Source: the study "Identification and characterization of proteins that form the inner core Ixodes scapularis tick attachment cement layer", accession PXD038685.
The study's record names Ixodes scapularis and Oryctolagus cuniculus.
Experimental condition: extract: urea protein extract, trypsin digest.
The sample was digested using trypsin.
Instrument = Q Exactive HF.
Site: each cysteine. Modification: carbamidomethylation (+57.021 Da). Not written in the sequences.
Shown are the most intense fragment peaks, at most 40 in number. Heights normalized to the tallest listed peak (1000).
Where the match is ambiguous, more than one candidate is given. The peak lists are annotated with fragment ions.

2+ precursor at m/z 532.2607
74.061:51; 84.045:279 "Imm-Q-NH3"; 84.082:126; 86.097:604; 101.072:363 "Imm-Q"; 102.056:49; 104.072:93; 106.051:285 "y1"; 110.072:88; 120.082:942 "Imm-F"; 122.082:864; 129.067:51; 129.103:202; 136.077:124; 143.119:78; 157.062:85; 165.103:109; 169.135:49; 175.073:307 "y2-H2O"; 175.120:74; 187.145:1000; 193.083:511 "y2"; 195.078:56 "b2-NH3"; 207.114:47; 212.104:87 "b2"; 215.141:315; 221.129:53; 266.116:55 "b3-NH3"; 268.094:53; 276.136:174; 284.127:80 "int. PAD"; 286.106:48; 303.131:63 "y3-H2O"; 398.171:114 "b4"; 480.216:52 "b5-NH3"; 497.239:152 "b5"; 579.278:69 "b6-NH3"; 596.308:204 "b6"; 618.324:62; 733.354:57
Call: NPADVVFQSS (almost certain, 99%)
PTMs: none
Mass error: +8.1 ppm
Intensity explained: 45%
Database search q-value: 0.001
Precursor neutral mass: 1062.507 Da